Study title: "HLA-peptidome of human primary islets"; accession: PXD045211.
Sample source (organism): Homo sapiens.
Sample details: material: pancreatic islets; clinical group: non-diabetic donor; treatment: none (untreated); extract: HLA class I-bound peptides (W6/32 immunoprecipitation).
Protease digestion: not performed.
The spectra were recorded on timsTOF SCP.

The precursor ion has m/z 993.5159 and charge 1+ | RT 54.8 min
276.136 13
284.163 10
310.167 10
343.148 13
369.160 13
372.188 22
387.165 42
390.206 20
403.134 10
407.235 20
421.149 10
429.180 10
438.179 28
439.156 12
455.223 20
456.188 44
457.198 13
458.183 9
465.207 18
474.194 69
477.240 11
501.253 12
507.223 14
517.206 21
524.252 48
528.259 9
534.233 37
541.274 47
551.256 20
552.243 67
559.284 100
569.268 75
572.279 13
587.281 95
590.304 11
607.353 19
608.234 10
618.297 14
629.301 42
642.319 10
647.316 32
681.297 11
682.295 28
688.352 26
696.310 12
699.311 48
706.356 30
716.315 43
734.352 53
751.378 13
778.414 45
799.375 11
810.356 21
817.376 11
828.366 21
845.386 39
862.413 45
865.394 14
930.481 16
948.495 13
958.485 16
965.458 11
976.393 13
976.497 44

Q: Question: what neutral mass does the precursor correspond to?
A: The expression (m/z − 1.00728) × 1 evaluates to 992.509 Da.

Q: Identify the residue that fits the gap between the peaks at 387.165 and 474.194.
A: The gap comes to 87.029. The residue that fits is serine (S), residue mass 87.032.

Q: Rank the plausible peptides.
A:
1. SQGNSIFQI (prob. 99%)

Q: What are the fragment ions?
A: 407.235 is y3; 607.353 is y5; 778.414 is y7; 387.165 is b4; 474.194 is b5; 587.281 is b6; 734.352 is b7; 862.413 is b8; 369.160 is b4-H2O; 456.188 is b5-H2O; 569.268 is b6-H2O; 845.386 is b8-NH3; 559.284 is a6; 706.356 is a7; 372.188 is internal GNSI; 457.198 is b5-H2O M+1

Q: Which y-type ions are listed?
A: y3, y5 and y7.